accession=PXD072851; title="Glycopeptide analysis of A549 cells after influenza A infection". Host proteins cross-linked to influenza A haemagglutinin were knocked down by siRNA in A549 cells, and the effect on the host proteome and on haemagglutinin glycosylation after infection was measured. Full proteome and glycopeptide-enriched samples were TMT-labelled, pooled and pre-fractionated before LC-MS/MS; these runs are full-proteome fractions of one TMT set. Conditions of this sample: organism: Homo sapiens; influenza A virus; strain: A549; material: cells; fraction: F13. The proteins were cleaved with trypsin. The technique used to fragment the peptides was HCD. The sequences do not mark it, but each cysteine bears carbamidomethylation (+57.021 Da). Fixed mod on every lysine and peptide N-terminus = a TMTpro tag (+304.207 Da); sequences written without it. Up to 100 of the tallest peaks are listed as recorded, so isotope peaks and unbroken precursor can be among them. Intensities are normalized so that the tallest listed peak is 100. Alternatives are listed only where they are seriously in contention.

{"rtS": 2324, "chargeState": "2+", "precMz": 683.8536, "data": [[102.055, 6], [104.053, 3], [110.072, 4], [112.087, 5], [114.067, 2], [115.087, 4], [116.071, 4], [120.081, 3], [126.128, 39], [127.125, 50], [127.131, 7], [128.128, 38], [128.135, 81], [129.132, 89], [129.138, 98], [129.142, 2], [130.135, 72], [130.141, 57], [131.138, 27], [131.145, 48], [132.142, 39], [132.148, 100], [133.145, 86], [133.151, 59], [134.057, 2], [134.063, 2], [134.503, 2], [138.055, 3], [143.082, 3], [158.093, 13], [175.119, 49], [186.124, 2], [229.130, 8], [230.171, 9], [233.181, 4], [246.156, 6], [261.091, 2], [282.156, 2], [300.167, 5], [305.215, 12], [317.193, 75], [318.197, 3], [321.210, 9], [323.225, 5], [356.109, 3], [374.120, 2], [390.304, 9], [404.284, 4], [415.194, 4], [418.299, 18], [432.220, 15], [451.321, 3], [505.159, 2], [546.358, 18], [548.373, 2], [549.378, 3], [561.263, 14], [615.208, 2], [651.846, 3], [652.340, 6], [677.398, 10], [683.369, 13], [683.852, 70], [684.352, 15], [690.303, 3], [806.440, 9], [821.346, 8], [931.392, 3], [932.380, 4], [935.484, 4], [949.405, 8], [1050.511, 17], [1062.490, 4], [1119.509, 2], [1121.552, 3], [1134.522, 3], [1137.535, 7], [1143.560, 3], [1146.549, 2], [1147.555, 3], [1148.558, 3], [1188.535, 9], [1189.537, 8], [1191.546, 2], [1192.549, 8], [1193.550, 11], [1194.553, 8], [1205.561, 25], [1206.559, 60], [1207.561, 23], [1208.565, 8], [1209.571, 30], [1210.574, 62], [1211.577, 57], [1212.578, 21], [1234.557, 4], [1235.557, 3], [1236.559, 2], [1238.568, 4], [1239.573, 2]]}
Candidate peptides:
1. LQMEEDAAR: almost certain, 99%
Modifications: only the fixed ones
Molecular formula: C50[13C]7H96N14[15N]2O20S
Monoisotopic mass: 1365.6883 Da
Precursor error: +3.2 ppm
Matched intensity: 74%
Bond coverage: 8 of 8
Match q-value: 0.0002
From protein: Envoplakin (EVPL, Q92817)
Order not shown by the fragments: none
Interpreted peaks:
tag reporter	132.148
tag reporter	129.138
tag reporter	129.132
tag reporter	133.145
tag reporter	128.135
y3	317.193
tag reporter	130.135
precursor++	683.852
tag reporter	133.151
tag reporter	130.141
tag reporter	127.125
y1	175.119
tag reporter	131.145
tag reporter	132.142
tag reporter	126.128
tag reporter	128.128
tag reporter	131.138
b2	546.358
b1	418.299
b6	1050.511
y4	432.220
precursor++ 13C	684.352
y5	561.263
y1-NH3	158.093
whole tag	305.215
b3	677.398
a1	390.304
b4	806.440
y8	949.405
y7	821.346
y2-NH3	229.130
tag reporter	127.131
E immonium	102.055
y2	246.156
R-NH3 immonium	112.087
y3-NH3	300.167
y4-NH3	415.194
AA-CO internal	115.087
b5	935.484
y8-NH3	932.380
b7	1121.552
y8-H2O	931.392
y3 13C	318.197
EED-H2O internal	356.109
M immonium	104.053
y6	690.303
AA internal	143.082
EED internal	374.120
MEED internal	505.159
tag reporter	129.142
ME internal	261.091